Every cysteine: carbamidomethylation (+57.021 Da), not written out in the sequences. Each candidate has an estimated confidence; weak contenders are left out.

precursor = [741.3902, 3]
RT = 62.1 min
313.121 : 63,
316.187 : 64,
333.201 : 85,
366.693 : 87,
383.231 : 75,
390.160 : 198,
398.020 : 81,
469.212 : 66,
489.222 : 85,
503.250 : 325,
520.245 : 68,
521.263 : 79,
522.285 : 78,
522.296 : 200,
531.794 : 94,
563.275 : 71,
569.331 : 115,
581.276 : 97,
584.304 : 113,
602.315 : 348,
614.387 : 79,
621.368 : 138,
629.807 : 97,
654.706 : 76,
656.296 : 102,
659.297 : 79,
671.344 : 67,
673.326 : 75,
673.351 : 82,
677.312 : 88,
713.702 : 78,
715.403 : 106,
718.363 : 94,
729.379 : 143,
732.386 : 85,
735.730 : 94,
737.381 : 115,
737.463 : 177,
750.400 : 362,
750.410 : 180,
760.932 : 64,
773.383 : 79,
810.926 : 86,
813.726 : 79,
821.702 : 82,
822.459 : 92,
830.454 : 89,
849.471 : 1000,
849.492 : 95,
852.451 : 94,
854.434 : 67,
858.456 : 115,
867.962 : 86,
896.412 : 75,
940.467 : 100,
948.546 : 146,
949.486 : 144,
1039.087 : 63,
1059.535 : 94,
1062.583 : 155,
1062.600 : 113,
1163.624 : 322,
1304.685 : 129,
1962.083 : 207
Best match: SSSQIVLNETTNVVEVFIDK, 99%
Mods: none | Error: +0.4 ppm | Matched intensity: 47% | Backbone bonds with an ion: 11 of 19 | Measured neutral mass: 2221.149 Da | Order not shown by the fragments: S1-Q4, N8-T10, F17-K20
Matched peaks:
390.16  b4
503.25  b5
522.30  y4
531.79  y9 2+
584.30  b6-H2O
602.32  b6
621.37  y5
715.40  b7
732.39  y6-H2O
750.40  y6
810.93  y14 2+
849.47  y7
940.47  b9-H2O
948.55  y8
1059.54  b10
1062.58  y9
1163.62  y10

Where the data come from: The origin of the sample is Chryseobacterium nematophagum. Overnight culture supernatants were filtered and proteins precipitated with TCA, then digested with trypsin by FASP. Peptides were run by nanoLC on a C18 Aurora column coupled to a timsTOF HT in DDA-PASEF mode. Experimental condition: material: culture supernatant (secreted proteins); genotype: wild type; time: overnight culture; extract: TCA precipitation. For digestion, trypsin was used. Mass spectrometer used: timsTOF HT.